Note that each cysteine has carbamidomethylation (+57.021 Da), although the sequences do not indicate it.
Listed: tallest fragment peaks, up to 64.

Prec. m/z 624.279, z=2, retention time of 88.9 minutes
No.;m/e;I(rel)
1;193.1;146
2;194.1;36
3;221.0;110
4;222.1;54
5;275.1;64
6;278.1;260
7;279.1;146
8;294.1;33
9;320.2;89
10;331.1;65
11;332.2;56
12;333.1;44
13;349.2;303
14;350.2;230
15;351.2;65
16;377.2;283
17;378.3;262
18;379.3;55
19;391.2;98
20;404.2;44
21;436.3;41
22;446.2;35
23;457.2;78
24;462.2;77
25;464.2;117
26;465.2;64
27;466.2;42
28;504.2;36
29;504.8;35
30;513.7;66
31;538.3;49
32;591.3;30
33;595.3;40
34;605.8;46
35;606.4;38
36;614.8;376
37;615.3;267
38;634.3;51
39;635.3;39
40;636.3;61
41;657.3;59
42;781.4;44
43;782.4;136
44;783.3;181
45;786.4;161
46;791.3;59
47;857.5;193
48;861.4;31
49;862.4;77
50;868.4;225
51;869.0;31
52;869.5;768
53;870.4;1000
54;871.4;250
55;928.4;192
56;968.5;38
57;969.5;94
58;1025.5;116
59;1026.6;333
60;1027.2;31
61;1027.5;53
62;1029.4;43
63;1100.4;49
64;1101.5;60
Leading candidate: DGFAAEEAYFK (90%)
Mods: none; Calculated monoisotopic mass: 1246.5506 Da; Share of listed intensity explained: 18%; Backbone bonds with an ion: 8 of 10; Measured neutral mass: 1246.543 Da
What each peak is:
294.1: y2
457.2: y3
657.3: y5
786.4: y6
857.5: y7
928.4: y8
538.3: y9++
320.2: b3
391.2: b4
462.2: b5
591.3: b6
791.3: b8
1101.5: b10
615.3: precursor-H2O++

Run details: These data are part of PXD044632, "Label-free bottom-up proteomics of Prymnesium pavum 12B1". Organism of origin: Prymnesium parvum. The sample: strain: 12B1; material: lyophilized cell pellet; extract: tryptic peptides (urea/SDS lysate). Protease for the digest: trypsin. Instrument = Orbitrap Fusion; fragmentation = CID. Low-resolution MS/MS; allow 0.5 m/z on fragment masses.